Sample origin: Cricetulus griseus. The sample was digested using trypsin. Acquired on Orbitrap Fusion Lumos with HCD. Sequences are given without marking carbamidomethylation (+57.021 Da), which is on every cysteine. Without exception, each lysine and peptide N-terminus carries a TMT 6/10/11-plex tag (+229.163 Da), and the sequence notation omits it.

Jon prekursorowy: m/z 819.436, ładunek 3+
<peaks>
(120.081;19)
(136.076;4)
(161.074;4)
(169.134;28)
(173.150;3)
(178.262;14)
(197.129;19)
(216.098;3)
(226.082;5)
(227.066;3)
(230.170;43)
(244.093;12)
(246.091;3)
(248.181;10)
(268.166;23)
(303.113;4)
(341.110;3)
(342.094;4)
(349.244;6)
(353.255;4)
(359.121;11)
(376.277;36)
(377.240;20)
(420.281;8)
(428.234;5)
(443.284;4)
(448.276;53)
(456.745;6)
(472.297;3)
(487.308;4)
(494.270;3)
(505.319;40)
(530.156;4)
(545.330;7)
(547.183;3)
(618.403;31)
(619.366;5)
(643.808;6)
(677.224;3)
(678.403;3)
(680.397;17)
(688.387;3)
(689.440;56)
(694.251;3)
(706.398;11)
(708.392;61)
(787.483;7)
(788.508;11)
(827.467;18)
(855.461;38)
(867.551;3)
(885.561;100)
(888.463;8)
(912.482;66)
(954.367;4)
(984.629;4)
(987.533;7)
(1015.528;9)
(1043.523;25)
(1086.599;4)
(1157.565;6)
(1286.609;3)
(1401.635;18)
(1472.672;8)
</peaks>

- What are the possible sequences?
  FAPYFGMNEDAVPVAIEK
Chance of being right: 99%

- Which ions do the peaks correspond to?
  y1: 376.28
y2: 505.32
y3: 618.40
y4: 689.44
y5: 788.51
y6: 885.56
y6++: 443.28
y7: 984.63
b1: 377.24
b2: 448.28
b3: 545.33
b4: 708.39
b5: 855.46
b6: 912.48
b7: 1043.52
b8: 1157.57
b9: 1286.61
b10: 1401.64
b11: 1472.67
y2-H2O: 487.31
y6-H2O: 867.55
a1: 349.24
a2: 420.28
a4: 680.40
a5: 827.47
a7: 1015.53
int(VP-CO): 169.13
int(VP): 197.13
int(NE-CO): 216.10
int(NE-H2O): 226.08
int(NE): 244.09
int(MN): 246.09
int(AVP): 268.17
int(GMN): 303.11
int(NED-H2O): 341.11
int(NED): 359.12
imm. F: 120.08
imm. Y: 136.08
cleaved tag: 230.17

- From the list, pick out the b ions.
  b1, b2, b3, b4, b5, b6, b7, b8, b9, b10 and b11.

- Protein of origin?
  Carboxylic ester hydrolase (LOC100769145, A0A9J7FJ68), residues 405 to 422.